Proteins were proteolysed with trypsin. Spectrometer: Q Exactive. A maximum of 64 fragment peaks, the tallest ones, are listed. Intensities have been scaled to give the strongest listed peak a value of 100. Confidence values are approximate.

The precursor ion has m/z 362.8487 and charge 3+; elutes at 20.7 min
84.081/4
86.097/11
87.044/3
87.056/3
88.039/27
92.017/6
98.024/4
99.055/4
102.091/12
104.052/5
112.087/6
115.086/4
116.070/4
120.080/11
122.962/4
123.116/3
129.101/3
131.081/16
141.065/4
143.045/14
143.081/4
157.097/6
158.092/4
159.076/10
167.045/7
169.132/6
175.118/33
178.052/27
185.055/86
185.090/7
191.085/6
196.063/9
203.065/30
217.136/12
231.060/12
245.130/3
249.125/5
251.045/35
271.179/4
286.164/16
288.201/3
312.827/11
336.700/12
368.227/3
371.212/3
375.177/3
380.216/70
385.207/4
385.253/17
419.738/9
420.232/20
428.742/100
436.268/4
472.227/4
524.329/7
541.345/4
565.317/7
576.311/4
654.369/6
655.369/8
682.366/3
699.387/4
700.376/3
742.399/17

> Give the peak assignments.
{"Imm-L/I": 86.097, "a1": 88.039, "Imm-M": 104.052, "Imm-R-17": 112.087, "PS-28 internal": 157.097, "y1-17": 158.092, "y1": 175.118, "PS internal": 185.090, "a2": 203.065, "b2": 231.060, "y4(2+)": 271.179, "y7(3+)": 286.164, "y2": 288.201, "y5(2+)": 336.700, "y3-17": 368.227, "y6-18(2+)": 371.212, "SMR internal": 375.177, "y6(2+)": 380.216, "y3": 385.253, "y7-18(2+)": 419.738, "y7-17(2+)": 420.232, "y7(2+)": 428.742, "PSMR internal": 472.227, "y4-17": 524.329, "y5-17": 655.369, "PSMRPI internal": 682.366, "y6-17": 742.399}

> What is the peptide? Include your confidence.
DDPSMRPIR [firm]